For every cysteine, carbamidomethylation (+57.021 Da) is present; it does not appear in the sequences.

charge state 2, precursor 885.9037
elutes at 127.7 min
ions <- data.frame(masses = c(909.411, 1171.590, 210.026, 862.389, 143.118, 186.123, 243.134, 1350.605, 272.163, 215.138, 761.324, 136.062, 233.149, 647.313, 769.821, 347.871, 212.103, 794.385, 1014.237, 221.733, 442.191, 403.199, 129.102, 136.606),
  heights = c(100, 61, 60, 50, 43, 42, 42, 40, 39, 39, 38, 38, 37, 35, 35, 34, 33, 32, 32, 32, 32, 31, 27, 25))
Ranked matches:
1. GKENAFFDPNTEMGLT - 90%
Mods: none | Precursor neutral mass: 1769.793 Da | Specificity: one end was not made by the enzyme
Ions assigned:
b2	186.123
internal PN	212.103
y2-H2O	215.138
y2	233.149
y3-H2O	272.163
y4-H2O	403.199
internal PNTE	442.191
b6	647.313
b14-NH3²⁺	761.324
b14²⁺	769.821
b7	794.385
y8	862.389
b8	909.411
b12	1350.605

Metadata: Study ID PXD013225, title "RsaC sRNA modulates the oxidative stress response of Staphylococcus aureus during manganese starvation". Species: Staphylococcus aureus. Sample conditions: material: cytoplasmic proteins; method: label-free nanoLC-MS/MS. Protease used: trypsin.